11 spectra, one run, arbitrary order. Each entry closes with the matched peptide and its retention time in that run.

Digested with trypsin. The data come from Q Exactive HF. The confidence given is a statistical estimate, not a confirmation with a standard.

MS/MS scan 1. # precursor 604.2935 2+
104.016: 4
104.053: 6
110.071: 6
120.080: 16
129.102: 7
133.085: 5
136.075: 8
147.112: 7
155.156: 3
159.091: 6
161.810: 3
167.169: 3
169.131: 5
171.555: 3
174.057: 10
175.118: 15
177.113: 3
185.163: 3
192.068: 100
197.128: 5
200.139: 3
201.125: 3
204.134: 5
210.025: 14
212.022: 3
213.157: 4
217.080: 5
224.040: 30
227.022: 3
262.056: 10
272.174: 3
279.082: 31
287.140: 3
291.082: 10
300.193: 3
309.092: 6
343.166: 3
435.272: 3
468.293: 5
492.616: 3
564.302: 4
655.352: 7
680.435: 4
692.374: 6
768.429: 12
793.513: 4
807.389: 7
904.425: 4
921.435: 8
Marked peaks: immonium F = 120.080, y1 = 175.118, b1 = 174.057, y7 = 921.435, y6 = 807.389, y5 = 692.374, immonium M = 104.053, y4 = 564.302, y7-NH3 = 904.425, y3 = 435.272, b2 = 287.140
Best candidate: (ac)-MLNDQEFLR (confident)
Retention time: 53.4 min

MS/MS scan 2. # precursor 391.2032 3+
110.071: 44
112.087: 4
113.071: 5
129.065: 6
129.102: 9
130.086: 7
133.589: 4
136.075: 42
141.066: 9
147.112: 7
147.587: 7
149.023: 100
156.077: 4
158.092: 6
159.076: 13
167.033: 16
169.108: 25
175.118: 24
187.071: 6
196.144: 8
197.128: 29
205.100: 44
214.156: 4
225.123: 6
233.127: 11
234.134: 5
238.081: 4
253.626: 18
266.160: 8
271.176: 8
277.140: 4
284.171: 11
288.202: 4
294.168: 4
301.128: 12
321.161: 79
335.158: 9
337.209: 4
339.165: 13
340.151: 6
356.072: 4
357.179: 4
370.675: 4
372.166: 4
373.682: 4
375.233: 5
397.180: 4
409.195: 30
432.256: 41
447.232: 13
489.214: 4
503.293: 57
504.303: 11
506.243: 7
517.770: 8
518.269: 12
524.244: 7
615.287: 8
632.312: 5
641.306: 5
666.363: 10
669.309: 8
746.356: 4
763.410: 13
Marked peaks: y5 = 503.293, b3^2 = 205.100, immonium H = 110.071, immonium Y = 136.075, y4 = 432.256, b3 = 409.195, y1 = 175.118, b4^2 = 253.626, y7 = 763.410, y6 = 666.363, b5^2 = 335.158, b5 = 669.309, y2-NH3 = 271.176, y9^2 = 517.770, b4 = 506.243, b2^2 = 147.587, y1-NH3 = 158.092, internal-AG = 129.065, y3 = 375.233, b2-NH3 = 277.140, b6^2 = 370.675, b4-NH3 = 489.214, y2 = 288.202, immonium R-NH3 = 112.087, b2 = 294.168
Best candidate: HRDPYAGSLR (confident)
Probably mixed in: QLDANNAYHK [z=3] - y1 = 147.112, y2 = 284.171, y3 = 447.232, y4 = 518.269, y5 = 632.312, y6 = 746.356
Retention time: 18.1 min

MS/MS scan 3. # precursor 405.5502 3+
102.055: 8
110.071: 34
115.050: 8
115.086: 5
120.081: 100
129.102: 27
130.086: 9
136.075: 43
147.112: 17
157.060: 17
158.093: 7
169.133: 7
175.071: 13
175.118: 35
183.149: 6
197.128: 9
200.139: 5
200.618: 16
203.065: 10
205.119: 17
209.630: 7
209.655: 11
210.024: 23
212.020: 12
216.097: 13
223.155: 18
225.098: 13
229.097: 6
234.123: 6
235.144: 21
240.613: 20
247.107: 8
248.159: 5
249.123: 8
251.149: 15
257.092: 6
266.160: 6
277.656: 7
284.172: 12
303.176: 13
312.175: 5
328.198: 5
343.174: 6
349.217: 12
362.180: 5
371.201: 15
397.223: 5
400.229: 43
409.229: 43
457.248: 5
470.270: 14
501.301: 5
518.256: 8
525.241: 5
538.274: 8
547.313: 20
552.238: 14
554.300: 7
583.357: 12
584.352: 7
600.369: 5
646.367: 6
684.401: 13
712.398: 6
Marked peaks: immonium H = 110.071, y1-H2O = 129.102, y1 = 147.112, y3 = 371.201, y4 = 470.270, a2 = 175.071, y6 = 684.401, y2 = 284.172, y5 = 583.357, b2 = 203.065, y1-NH3 = 130.086, y2-H2O = 266.160
Best candidate: SDTNLTLVSHK (confident)
Retention time: 23.8 min

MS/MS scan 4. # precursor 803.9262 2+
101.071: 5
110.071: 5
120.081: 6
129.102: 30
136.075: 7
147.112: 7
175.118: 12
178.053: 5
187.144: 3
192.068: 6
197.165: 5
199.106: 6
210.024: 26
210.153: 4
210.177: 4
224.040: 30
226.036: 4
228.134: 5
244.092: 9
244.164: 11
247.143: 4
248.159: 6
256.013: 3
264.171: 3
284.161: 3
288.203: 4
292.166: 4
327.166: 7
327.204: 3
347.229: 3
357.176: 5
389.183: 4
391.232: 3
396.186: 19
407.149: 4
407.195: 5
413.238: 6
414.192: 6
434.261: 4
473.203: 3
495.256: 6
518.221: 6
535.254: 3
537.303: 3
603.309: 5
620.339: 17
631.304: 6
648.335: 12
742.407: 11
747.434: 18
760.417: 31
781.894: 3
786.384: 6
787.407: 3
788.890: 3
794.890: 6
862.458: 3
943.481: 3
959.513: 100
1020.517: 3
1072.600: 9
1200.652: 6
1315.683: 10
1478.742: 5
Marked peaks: y9 = 959.513, y7 = 747.434, a5 = 620.339, y1 = 175.118, b5 = 648.335, y12 = 1315.683, y10 = 1072.600, immonium Y = 136.075, b5-NH3 = 631.304, b4-NH3 = 518.221, y11 = 1200.652, y13 = 1478.742, b3 = 407.195, immonium Q = 101.071, internal-DQI = 357.176, b2 = 292.166, b3-H2O = 389.183, y2 = 288.203, y8 = 862.458, b4 = 535.254, a2 = 264.171
Best candidate: KYDQIPDTSSLAIR (confident)
Retention time: 34.7 min

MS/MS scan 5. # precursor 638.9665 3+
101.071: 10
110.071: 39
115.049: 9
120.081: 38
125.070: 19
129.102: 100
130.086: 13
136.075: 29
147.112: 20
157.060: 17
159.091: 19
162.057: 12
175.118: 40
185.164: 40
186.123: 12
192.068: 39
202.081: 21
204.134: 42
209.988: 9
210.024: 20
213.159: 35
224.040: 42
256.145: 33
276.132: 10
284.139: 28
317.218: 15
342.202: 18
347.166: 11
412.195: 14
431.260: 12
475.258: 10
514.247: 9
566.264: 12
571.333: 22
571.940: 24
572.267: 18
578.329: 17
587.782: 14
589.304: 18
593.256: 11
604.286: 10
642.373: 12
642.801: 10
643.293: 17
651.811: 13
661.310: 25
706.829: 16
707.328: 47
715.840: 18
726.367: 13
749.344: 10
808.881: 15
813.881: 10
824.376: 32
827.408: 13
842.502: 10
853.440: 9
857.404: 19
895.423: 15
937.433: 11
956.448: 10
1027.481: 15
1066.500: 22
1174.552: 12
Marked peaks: y12-NH3^2 = 707.328, y1 = 175.118, immonium H = 110.071, immonium F = 120.081, y14^3 = 571.940, b2 = 202.081, immonium W = 159.091, y14^2 = 857.404, y5 = 589.304, y12^2 = 715.840, y11-NH3^2 = 643.293, y12-H2O^2 = 706.829, y13^2 = 808.881, y9 = 1027.481, y10^2 = 587.782, internal-PWQ = 412.195, y6 = 726.367, y7 = 827.408, y11^2 = 651.811, y10 = 1174.552, y3 = 347.166, y11-H2O^2 = 642.801, immonium Q = 101.071, y8 = 956.448, y4 = 475.258, y9^2 = 514.247
Best candidate: SNPWQQFAETHNKGDR (confident)
Probably mixed in: IVEIYGPESSGK [z=2] - y1 = 147.112, y2 = 204.134, b2 = 213.159, b3 = 342.202, y7 = 661.310, y8 = 824.376, y10 = 1066.500
Retention time: 31.4 min

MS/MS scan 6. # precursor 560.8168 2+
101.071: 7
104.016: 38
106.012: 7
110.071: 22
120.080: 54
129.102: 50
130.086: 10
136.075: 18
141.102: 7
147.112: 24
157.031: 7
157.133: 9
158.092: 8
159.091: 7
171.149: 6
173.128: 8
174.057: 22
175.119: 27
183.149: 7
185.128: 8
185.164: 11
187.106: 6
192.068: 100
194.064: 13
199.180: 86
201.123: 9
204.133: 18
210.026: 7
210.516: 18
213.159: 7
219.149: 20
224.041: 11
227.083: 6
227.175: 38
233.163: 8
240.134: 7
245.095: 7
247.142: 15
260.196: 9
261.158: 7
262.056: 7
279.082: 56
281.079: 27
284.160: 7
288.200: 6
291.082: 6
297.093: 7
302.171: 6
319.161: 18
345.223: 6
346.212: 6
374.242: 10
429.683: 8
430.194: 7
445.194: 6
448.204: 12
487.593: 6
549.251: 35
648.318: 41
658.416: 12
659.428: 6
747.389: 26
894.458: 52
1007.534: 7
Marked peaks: a2 = 199.180, immonium F = 120.080, y8 = 894.458, y1-H2O = 129.102, y6 = 648.318, b2 = 227.175, y5 = 549.251, y7 = 747.389, y1 = 147.112, y2 = 204.133, y3 = 319.161, y4 = 448.204, b3 = 374.242, y1-NH3 = 130.086, y9 = 1007.534, y4-H2O = 430.194, internal-FVV = 346.212, internal-VTED = 445.194, y2-NH3 = 187.106
Best candidate: IIFVVTEDGK (confident)
Retention time: 39.7 min

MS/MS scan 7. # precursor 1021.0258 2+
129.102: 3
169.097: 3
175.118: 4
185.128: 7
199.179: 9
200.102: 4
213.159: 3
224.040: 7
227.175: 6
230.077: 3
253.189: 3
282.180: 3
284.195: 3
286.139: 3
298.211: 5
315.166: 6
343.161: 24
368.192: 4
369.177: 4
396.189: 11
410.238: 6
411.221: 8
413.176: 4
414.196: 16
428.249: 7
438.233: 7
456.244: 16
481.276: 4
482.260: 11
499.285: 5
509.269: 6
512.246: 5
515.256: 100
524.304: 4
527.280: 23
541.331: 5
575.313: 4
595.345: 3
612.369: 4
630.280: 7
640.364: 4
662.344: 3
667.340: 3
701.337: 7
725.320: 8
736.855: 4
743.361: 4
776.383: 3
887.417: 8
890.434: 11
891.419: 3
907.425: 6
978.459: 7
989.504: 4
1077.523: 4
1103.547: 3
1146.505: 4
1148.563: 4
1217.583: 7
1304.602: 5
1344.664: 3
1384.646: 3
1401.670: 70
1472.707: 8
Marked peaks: y4 = 515.256, y13 = 1401.670, internal-LGGD = 343.161, b5 = 456.244, y7 = 890.434, a2 = 199.179, y14 = 1472.707, a5 = 428.249, y5 = 630.280, internal-LA = 185.128, b5-H2O = 438.233, y13^2 = 701.337, y11 = 1217.583, b2 = 227.175, internal-PSGGNV = 512.246, y6 = 743.361, b7 = 640.364, y1 = 175.118, a7 = 612.369, internal-PSGGN = 413.176, y14^2 = 736.855, y8 = 989.504, internal-AP = 169.097, internal-GDL = 286.139, y9 = 1103.547, internal-GGD = 230.077, y13-NH3 = 1384.646, b3 = 284.195, internal-LAP = 282.180
Best candidate: ILGGDLAPSGGNVFLDPNER (confident)
Retention time: 48.1 min

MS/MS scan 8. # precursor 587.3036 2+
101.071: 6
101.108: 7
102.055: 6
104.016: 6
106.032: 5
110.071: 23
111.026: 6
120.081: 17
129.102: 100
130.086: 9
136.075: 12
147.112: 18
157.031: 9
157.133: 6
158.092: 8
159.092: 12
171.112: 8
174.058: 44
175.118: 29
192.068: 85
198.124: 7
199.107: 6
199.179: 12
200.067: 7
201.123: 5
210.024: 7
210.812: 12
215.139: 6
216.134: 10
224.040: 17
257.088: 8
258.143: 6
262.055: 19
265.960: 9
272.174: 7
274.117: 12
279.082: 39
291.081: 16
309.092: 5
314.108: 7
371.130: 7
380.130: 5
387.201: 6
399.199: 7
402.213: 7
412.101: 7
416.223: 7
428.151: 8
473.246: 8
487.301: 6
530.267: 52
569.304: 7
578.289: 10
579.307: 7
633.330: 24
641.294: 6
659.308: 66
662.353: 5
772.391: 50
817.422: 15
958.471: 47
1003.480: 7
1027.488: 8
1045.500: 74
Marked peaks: y10 = 1045.500, y7 = 659.308, y6 = 530.267, y8 = 772.391, y9 = 958.471, y1 = 175.118, immonium W = 159.092, b2 = 216.134, y5 = 473.246, y10-H2O = 1027.488, y1-NH3 = 158.092, y4 = 416.223, a1 = 101.108, b3 = 402.213, b2-H2O = 198.124, y4-NH3 = 399.199, y7-H2O = 641.294, immonium E = 102.055, internal-SWL = 387.201, b2-NH3 = 199.107
Best candidate: KSWLEGGPGSR (confident)
Retention time: 26.9 min

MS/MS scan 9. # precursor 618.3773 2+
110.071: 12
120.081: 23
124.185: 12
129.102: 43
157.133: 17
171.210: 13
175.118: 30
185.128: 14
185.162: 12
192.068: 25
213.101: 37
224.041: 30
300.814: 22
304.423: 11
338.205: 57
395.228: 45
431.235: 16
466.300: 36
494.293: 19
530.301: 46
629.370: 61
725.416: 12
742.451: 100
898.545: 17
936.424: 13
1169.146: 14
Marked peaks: y6 = 742.451, y5 = 629.370, b3 = 338.205, y4 = 530.301, b4 = 395.228, a5 = 466.300, y1 = 175.118, b5 = 494.293, y8 = 898.545, y3 = 431.235, y6-NH3 = 725.416
Best candidate: (pyro)-QLLGVLVVQQR (confident)
Retention time: 58.5 min

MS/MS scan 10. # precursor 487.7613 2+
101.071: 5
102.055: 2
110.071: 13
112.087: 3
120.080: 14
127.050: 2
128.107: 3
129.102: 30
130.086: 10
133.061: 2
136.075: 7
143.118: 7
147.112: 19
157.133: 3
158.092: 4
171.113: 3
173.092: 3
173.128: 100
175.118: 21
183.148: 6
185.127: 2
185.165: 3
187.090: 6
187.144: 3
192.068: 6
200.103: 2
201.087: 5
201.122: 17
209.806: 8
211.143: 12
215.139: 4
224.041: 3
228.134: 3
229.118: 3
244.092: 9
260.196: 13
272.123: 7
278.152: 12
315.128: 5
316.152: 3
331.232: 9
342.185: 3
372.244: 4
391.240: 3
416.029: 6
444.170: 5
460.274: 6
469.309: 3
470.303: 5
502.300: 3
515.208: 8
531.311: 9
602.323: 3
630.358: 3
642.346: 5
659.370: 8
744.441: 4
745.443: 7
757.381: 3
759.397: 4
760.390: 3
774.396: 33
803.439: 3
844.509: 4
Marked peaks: a2 = 173.128, y7 = 774.396, y1-H2O = 129.102, y1 = 147.112, b2 = 201.122, y2 = 260.196, y1-NH3 = 130.086, y3 = 331.232, y5 = 531.311, internal-DQ = 244.092, y6 = 659.370, internal-AEA = 272.123, y4 = 460.274, internal-DQA = 315.128, y6-NH3 = 642.346, immonium Q = 101.071, internal-DQAE = 444.170, internal-AE = 201.087, internal-AE-CO = 173.092, internal-AI-CO = 157.133, b3 = 316.152, internal-LD = 229.118, immonium E = 102.055, internal-AI = 185.127, internal-QA = 200.103
Best candidate: SLDQAEAIK (confident)
Retention time: 23.6 min

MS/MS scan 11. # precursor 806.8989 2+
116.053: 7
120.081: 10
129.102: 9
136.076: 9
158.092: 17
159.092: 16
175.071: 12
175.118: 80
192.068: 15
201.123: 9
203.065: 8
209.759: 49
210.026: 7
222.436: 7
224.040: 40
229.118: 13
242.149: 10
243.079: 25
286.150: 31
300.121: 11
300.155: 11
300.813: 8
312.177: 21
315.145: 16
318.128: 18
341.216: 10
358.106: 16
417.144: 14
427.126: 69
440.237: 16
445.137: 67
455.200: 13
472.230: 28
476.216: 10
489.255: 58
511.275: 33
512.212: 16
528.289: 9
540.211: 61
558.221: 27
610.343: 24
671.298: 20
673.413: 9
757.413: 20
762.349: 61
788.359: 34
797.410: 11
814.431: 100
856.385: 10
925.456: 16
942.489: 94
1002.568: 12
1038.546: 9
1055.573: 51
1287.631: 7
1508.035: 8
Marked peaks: y7 = 814.431, y8 = 942.489, y1 = 175.118, b4-H2O = 427.126, b4 = 445.137, b5-H2O = 540.211, y9 = 1055.573, y4 = 511.275, b5 = 558.221, b2 = 243.079, y5 = 610.343, y2 = 312.177, y6 = 757.413, y1-NH3 = 158.092, y8-NH3 = 925.456, b3 = 358.106, y3 = 440.237, a4 = 417.144, internal-DS-CO = 175.071, y7-NH3 = 797.410, b8 = 856.385, immonium F = 120.081, internal-LQ = 242.149, y9-NH3 = 1038.546, internal-SL = 201.123, y9^2 = 528.289, internal-DS = 203.065
Best candidate: (pyro)-QMDSLLQGFVAQHR (confident)
Retention time: 56.1 min